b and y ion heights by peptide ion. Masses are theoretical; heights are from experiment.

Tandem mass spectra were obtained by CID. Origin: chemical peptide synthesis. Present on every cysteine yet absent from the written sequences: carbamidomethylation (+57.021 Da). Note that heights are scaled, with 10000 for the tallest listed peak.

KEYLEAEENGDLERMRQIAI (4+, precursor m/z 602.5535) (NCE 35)
203.1390:234 "y2"; 211.1077:77 "b3++"; 258.1448:307 "b2"; 296.5130:76 "y7+++"; 316.2231:187 "y3"
332.1711:693 "b5++"; 366.2153:127 "y6++"; 367.6896:1169 "b6++"; 377.2219:129 "y9+++"; 415.5642:276 "y10+++"
421.2082:587 "b3"; 432.2109:2395 "b7++"; 434.5713:135 "y11+++"; 444.2658:911 "y7++"; 444.2816:911 "y4"
472.5856:1165 "y12+++"; 496.7322:2235 "b8++"; 508.7871:466 "y8++"; 515.5999:1132 "y13+++"; 534.2922:2137 "b4"
553.7537:1794 "b9++"; 558.6140:2100 "y14+++"; 559.5969:2272 "b14+++"; 565.3292:1003 "y9++"; 582.2644:4546 "b10++"
582.2931:4546 "y15+++"; 600.3828:4 "y5"; 622.8427:1017 "y10++"; 625.3073:325 "y16+++"; 639.7779:384 "b11++"
651.3533:3962 "y11++"; 655.3108:186 "b16+++"; 663.3348:5405 "b5"; 696.3199:369 "b12++"; 708.3748:10000 "y12++"
717.3564:1091 "y18+++"; 731.4233:415 "y6"; 734.3719:2786 "b6"; 735.6917:3516 "b18+++"; 759.3707:2993 "b19+++"
772.8961:8896 "y13++"; 837.4174:3621 "y14++"; 838.8917:3643 "b14++"; 863.4146:2260 "b7"; 872.9360:1964 "y15++"
887.5244:77 "y7"; 904.4120:106 "b15++"; 937.4573:80 "y16++"; 982.4625:44 "b16++"; 992.4571:313 "b8"
1016.5670:47 "y8"; 1046.4918:43 "b17++"; 1075.5310:178 "y18++"; 1103.0338:7 "b18++"; 1106.5000:8 "b9"
1138.5524:4 "b19++"; 1278.5485:6 "b11"

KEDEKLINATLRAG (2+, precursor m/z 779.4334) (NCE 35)
258.1448:528 "b2"; 303.1775:423 "y3"; 373.1718:2825 "b3"; 408.2403:78 "y8++"; 416.2616:802 "y4"
502.2144:3975 "b4"; 517.3093:1802 "y5"; 521.2824:381 "b9++"; 588.3464:2339 "y6"; 593.3511:1127 "y11++"
628.3483:181 "b11++"; 630.3093:3110 "b5"; 650.8646:2173 "y12++"; 702.3893:8457 "y7"; 706.3988:3799 "b12++"
715.3859:4023 "y13++"; 741.9174:2429 "b13++"; 743.3934:3801 "b6"; 815.4734:10000 "y8"; 856.4775:2350 "b7"
928.5574:9180 "y9"; 970.5204:920 "b8"; 1041.5575:934 "b9"; 1056.6523:3828 "y10"; 1142.6052:307 "b10"
1185.6949:4121 "y11"; 1255.6892:476 "b11"; 1300.7219:1621 "y12"; 1411.7904:89 "b12"; 1429.7645:545 "y13"

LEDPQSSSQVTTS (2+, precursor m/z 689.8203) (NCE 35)
207.0975:814 "y2"; 243.1339:1625 "b2"; 308.1452:2133 "y3"; 358.1609:10000 "b3"; 407.2137:773 "y4"
455.2137:1310 "b4"; 535.2722:1477 "y5"; 583.2722:2783 "b5"; 622.3043:7544 "y6"; 670.3043:1727 "b6"
709.3363:984 "y7"; 757.3363:6382 "b7"; 796.3683:2039 "y8"; 844.3683:1642 "b8"; 924.4269:300 "y9"
972.4269:1689 "b9"; 1021.4796:6768 "y10"; 1071.4952:9038 "b10"; 1136.5066:1556 "y11"; 1172.5430:5889 "b11"

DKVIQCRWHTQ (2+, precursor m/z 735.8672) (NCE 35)
244.1292:452 "b2"; 248.1241:349 "y2"; 343.1976:1696 "b3"; 364.1854:51 "y5++"; 385.1830:655 "y3"
444.2007:285 "y6++"; 456.2816:589 "b4"; 508.2300:231 "y7++"; 564.7720:464 "y8++"; 571.2623:891 "y4"
584.3402:909 "b5"; 612.3088:5146 "b9++"; 614.3062:3010 "y9++"; 662.8326:6284 "b10++"; 678.3537:9814 "y10++"
727.3634:10000 "y5"; 744.3709:57 "b6"; 887.3941:2159 "y6"; 900.4720:1013 "b7"; 1015.4526:2764 "y7"
1086.5513:1261 "b8"; 1128.5367:2859 "y8"; 1223.6102:1249 "b9"; 1227.6051:651 "y9"; 1324.6580:798 "b10"

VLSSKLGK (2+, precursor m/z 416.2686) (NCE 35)
147.1128:212 "y1"; 204.1343:146 "y2"; 213.1598:2091 "b2"; 223.1603:39 "y4++"; 258.1630:115 "b5++"
300.1918:415 "b3"; 310.1923:684 "y6++"; 317.2183:527 "y3"; 343.2158:93 "b7++"; 366.7343:1069 "y7++"
387.2238:1534 "b4"; 445.3133:162 "y4"; 515.3188:196 "b5"; 532.3453:770 "y5"; 619.3774:10000 "y6"
628.4028:195 "b6"; 685.4243:296 "b7"; 732.4614:548 "y7"

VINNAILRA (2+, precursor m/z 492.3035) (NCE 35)
213.1598:1614 "b2"; 246.1561:1371 "y2"; 272.1843:48 "y5++"; 327.2027:651 "b3"; 329.2057:282 "y6++"
359.2401:2146 "y3"; 386.2272:961 "y7++"; 441.2456:723 "b4"; 442.7693:837 "y8++"; 447.7796:10000 "b8++"
472.3242:2273 "y4"; 512.2827:639 "b5"; 543.3613:1251 "y5"; 625.3668:779 "b6"; 657.4042:1611 "y6"
738.4509:497 "b7"; 771.4471:4937 "y7"; 884.5312:79 "y8"; 894.5519:141 "b8"

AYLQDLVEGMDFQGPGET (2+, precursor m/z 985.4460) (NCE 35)
306.1296:35 "y3"; 348.1918:82 "b3"; 403.1823:373 "y4"; 460.2038:1186 "y5"; 476.2504:229 "b4"
588.2624:390 "y6"; 591.2773:144 "b5"; 704.3614:845 "b6"; 735.3308:731 "y7"; 803.4298:3140 "b7"
850.3577:7993 "y8"; 932.4724:2964 "b8"; 989.4938:85 "b9"; 1038.4197:3035 "y10"; 1120.5343:10000 "b10"
1167.4623:4607 "y11"; 1235.5613:1108 "b11"; 1266.5306:1113 "y12"; 1379.6147:148 "y13"; 1382.6296:430 "b12"
1494.6417:390 "y14"; 1510.6882:2012 "b13"; 1567.7097:450 "b14"; 1622.7003:153 "y15"; 1721.7839:75 "b16"
1735.7843:27 "y16"